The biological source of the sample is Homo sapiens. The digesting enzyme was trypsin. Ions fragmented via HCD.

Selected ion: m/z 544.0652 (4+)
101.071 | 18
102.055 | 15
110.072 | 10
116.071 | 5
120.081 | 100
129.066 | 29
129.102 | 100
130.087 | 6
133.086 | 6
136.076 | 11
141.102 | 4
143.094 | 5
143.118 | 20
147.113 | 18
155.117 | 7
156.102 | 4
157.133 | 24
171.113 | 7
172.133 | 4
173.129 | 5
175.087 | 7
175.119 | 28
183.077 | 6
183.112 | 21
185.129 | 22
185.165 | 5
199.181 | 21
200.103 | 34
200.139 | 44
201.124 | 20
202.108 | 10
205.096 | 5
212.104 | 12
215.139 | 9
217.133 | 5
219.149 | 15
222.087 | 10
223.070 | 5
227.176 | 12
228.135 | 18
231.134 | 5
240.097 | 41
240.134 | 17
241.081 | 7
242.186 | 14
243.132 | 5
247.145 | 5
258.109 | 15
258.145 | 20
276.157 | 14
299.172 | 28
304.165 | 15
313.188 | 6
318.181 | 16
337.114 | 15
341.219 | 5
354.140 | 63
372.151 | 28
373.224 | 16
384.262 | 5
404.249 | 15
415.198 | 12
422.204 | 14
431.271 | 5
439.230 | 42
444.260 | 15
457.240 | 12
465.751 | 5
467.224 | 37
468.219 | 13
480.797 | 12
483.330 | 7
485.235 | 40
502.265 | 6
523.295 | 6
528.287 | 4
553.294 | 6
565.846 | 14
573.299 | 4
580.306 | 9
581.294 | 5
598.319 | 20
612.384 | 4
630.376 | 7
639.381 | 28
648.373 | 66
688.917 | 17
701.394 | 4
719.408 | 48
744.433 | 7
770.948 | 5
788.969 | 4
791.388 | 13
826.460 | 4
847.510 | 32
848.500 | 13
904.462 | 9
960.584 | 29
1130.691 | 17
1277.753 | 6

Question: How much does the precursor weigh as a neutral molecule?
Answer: 2172.232 Da, obtained as 4 × (m/z − 1.00728).

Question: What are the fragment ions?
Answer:
- y_1, 147.113
- y_2, 276.157
- y_3, 404.249
- y_5, 648.373
- y_6, 719.408
- y_7, 847.510
- y_8, 960.584
- y_8++, 480.797
- y_10, 1130.691
- y_10++, 565.846
- y_11, 1277.753
- y_11++, 639.381
- y_12++, 688.917
- b_2, 258.109
- b_3, 372.151
- b_4, 485.235
- b_5, 598.319
- y_1-H2O, 129.102
- y_1-NH3, 130.087
- y_2-H2O, 258.145
- y_6-H2O, 701.394
- y_11-H2O++, 630.376
- y_13-NH3++, 744.433
- b_2-H2O, 240.097
- b_2-NH3, 241.081
- b_3-H2O, 354.140
- b_4-H2O, 467.224
- b_5-H2O, 580.306
- b_5-NH3, 581.294
- a_1, 102.055
- a_4, 457.240
- int. GI-CO, 143.118
- int. LA-CO, 157.133
- int. GI, 171.113
- int. LA, 185.129
- int. IL-CO, 199.181
- int. AQ, 200.103
- int. KA, 200.139
- int. FG, 205.096
- int. VF-CO, 219.149
- int. IL, 227.176
- int. NI, 228.135
- int. LK, 242.186
- int. VF, 247.145
- int. AQV, 299.172
- int. VFG, 304.165
- int. LAQ, 313.188
- int. FGI, 318.181
- int. NIL, 341.219
- int. PFK, 373.224
- int. KAPF, 444.260
- int. PFKE, 502.265
- imm(Q), 101.071
- imm(F), 120.081

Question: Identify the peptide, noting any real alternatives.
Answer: EQNILAQVFGILKAPFKEK
Confidence in the match: secure

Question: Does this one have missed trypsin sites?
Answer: The chain stayed uncut after K13 and K17, which makes 2.

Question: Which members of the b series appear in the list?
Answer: b2, b3, b4 and b5.

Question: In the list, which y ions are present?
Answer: y1, y2, y3, y5, y6, y7, y8, y10, y11 and y12.

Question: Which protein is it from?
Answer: Inositol 1,4,5-trisphosphate-gated calcium channel ITPR2 (ITPR2, Q14571), residues 511 to 529.